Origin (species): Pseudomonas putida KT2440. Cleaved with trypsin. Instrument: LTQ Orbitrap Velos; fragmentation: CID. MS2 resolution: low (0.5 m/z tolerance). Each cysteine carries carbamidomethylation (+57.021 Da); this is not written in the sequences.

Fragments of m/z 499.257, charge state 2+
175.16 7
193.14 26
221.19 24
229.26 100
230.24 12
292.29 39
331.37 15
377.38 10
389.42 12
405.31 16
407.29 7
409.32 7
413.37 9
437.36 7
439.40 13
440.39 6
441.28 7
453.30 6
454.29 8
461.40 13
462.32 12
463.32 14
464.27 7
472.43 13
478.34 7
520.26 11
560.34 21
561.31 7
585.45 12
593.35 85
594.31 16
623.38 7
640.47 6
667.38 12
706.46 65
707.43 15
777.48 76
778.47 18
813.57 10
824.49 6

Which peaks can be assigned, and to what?
y5 (593.35), y7 (777.48), y6 (706.46), b3 (292.29), a2 (193.14), b2 (221.19), y7 M+1 (778.47), b4 (405.31), y5 M+1 (594.31), y6 M+1 (707.43), y3 (331.37), y7²⁺ (389.42), b6 (667.38), b5 (520.26), y4 (478.34), y1 (175.16)

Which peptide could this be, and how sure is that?
GYALDFGVR 0.99

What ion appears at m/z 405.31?
At m/z 405.31 the ion is b4, which denotes the first 4 residues (GYAL), charge 1+.

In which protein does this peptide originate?
Glycosyl transferase, group 2 family protein (PP_3140, Q88I61), residues 111 to 119.

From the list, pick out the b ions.
b2, b3, b4, b5 and b6.

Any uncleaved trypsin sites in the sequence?
It has none.